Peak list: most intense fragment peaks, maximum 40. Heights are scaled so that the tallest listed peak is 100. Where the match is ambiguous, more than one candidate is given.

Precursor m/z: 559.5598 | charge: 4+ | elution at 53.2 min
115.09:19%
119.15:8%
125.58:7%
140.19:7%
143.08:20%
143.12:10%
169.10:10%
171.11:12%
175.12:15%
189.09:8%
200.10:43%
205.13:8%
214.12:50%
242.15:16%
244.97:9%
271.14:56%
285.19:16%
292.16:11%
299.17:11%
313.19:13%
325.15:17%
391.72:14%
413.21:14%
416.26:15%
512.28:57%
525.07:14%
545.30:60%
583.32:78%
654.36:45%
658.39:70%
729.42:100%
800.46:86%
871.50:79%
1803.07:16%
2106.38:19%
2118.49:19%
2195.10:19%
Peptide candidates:
- AAAVQAAAAQAAVAAQAAALEQLR (99%)
Explained intensity: 80% | Source protein: AT-rich interactive domain-containing protein 3A (ARID3A, Q99856) | Protein's organism: Homo sapiens | Neutral mass: 2234.210 Da | Order not shown by the fragments: Q5-A6, A9-Q16, Q22-L23
Fragment matches:
* 115.09 = a(2)
* 143.08 = b(2)
* 143.12 = int(AV-28)
* 171.11 = int(AV)
* 175.12 = y(1)
* 200.10 = int(QA)
* 214.12 = b(3)
* 242.15 = int(QL)
* 271.14 = int(QAA)
* 299.17 = int(AVQ)
* 313.19 = b(4)
* 416.26 = y(3)
* 512.28 = b(6)
* 545.30 = y(4)
* 583.32 = b(7)
* 654.36 = b(8)
* 658.39 = y(5)
* 729.42 = y(6)
* 800.46 = y(7)
* 871.50 = y(8)

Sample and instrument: Source organism: Homo sapiens. Frag. method: HCD.